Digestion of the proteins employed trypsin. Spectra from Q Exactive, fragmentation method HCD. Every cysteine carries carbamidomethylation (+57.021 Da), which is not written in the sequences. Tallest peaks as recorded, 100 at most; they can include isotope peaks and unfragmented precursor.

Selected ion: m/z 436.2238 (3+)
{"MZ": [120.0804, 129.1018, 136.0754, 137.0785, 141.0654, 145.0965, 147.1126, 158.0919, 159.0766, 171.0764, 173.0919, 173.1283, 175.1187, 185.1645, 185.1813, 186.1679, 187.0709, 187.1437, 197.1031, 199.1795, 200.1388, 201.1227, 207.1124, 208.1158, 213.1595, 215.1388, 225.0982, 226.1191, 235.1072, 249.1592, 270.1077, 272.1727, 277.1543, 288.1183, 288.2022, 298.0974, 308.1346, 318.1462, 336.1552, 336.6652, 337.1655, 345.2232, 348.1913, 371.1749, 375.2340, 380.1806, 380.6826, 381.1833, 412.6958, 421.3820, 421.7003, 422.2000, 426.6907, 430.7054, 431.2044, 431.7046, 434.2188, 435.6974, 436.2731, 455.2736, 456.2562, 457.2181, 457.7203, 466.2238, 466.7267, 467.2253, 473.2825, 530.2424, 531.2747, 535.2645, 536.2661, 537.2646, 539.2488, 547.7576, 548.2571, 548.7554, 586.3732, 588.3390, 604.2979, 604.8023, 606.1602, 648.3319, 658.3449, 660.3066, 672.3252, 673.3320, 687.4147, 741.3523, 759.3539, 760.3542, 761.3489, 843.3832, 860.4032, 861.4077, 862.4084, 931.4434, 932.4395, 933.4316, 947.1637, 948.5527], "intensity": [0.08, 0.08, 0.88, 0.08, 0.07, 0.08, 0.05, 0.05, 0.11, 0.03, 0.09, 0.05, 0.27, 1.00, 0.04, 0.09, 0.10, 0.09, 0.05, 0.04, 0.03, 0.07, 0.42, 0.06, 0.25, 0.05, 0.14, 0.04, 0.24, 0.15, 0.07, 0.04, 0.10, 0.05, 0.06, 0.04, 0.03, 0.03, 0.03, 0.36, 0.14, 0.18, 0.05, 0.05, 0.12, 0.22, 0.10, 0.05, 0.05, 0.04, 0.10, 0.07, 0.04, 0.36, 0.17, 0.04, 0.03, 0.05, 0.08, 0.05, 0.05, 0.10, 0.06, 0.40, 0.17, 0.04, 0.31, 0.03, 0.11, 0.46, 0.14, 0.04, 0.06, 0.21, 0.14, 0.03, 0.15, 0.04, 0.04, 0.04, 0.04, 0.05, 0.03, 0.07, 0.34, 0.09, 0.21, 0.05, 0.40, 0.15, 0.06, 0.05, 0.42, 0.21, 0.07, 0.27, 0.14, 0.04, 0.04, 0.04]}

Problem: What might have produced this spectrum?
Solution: VLYATSHCSLR
Assignment confidence: 0.99

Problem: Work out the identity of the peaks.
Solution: 175.12 (y1), 288.20 (y2), 375.23 (y3), 535.26 (y4), 672.33 (y5), 336.67 (y5++), 759.35 (y6), 380.18 (y6++), 860.40 (y7), 430.71 (y7++), 931.44 (y8), 466.22 (y8++), 547.76 (y9++), 604.30 (y10++), 213.16 (b2), 158.09 (y1-NH3), 741.35 (y6-H2O), 371.17 (y6-H2O++), 843.38 (y7-NH3), 421.70 (y7-H2O++), 457.22 (y8-H2O++), 185.16 (a2), 145.10 (internal AT-CO), 173.09 (internal AT), 173.13 (internal SL-CO), 197.10 (internal SH-CO), 201.12 (internal SL), 207.11 (internal YA-CO), 225.10 (internal SH), 235.11 (internal YA), 249.16 (internal LY-CO), 277.15 (internal LY), 298.10 (internal HC), 318.15 (internal YAT-H2O), 336.16 (internal YAT), 348.19 (internal LYA), 136.08 (imm Y), 137.08 (imm Y isotope), 186.17 (a2 isotope), 208.12 (internal YA-CO isotope), 337.17 (y5++ isotope), 380.68 (y6++ isotope), 381.18 (y6++ 2nd isotope), 422.20 (y7-H2O++ isotope), 431.20 (y7++ isotope), 431.70 (y7++ 2nd isotope), 457.72 (y8-H2O++ isotope), 466.73 (y8++ isotope), 467.23 (y8++ 2nd isotope), 536.27 (y4 isotope), 537.26 (y4 2nd isotope), 548.26 (y9++ isotope), 548.76 (y9++ 2nd isotope), 604.80 (y10++ isotope), 673.33 (y5 isotope), 760.35 (y6 isotope), 861.41 (y7 isotope), 862.41 (y7 2nd isotope), 932.44 (y8 isotope)

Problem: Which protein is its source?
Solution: Ceramide synthase 1 (CERS1, P27544), residues 263 to 273.

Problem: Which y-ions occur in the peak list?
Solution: y1, y2, y3, y4, y5, y6, y7, y8, y9 and y10.

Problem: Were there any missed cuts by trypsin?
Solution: No missed cleavages.

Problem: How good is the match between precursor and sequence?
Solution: A theoretical m/z of 436.2239 puts the error at -0.3 ppm.